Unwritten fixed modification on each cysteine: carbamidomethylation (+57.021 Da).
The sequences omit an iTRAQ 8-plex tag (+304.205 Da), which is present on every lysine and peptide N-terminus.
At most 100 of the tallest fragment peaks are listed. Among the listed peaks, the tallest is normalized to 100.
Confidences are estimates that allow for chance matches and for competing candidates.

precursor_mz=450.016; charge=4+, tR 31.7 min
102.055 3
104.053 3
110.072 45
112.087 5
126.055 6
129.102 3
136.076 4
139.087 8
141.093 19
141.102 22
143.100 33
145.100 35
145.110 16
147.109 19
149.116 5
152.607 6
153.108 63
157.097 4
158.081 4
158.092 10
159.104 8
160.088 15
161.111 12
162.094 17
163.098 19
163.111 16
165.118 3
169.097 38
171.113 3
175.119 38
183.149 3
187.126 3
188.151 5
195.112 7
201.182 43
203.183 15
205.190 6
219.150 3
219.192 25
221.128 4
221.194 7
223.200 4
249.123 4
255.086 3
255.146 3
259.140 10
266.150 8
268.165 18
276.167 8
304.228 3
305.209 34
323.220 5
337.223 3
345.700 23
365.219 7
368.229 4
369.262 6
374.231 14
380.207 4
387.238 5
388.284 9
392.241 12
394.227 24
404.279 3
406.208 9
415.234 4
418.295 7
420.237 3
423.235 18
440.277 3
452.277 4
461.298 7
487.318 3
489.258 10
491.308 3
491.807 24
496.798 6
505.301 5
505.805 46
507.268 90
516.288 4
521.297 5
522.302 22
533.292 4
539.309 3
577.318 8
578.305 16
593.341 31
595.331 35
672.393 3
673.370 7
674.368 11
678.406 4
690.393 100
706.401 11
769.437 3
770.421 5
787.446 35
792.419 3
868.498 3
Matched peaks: 175.119 (y1), 276.167 (y2), 423.235 (y3), 522.302 (y4), 593.341 (y5), 690.393 (y6), 345.700 (y6^2), 787.446 (y7), 394.227 (y7^2), 392.241 (b1), 507.268 (b2), 578.305 (b3), 505.805 (b4^2), 158.092 (y1-NH3), 259.140 (y2-NH3), 406.208 (y3-NH3), 673.370 (y6-NH3), 769.437 (y7-H2O), 770.421 (y7-NH3), 489.258 (b2-H2O), 496.798 (b4-H2O^2), 266.150 (int. PPA), 268.165 (int. PAV), 365.219 (int. PPAV), 415.234 (int. PAVF), 112.087 (immonium R-NH3)
Call: SDAKPPAVFTR (prob. 99%)
Elemental formula: C67[13C]14H133N21[15N]2O22; Intensity explained: 41%; Cleavages seen: 10 of 10; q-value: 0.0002; From protein: Chymase (CMA1, P23946); Taxon: Homo sapiens

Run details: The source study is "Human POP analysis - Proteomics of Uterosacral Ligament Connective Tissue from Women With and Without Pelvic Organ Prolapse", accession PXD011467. Source organism: Homo sapiens. Recorded for this sample: material: uterosacral ligament connective tissue. Digestion: trypsin. Measurements were performed with Q Exactive as the instrument.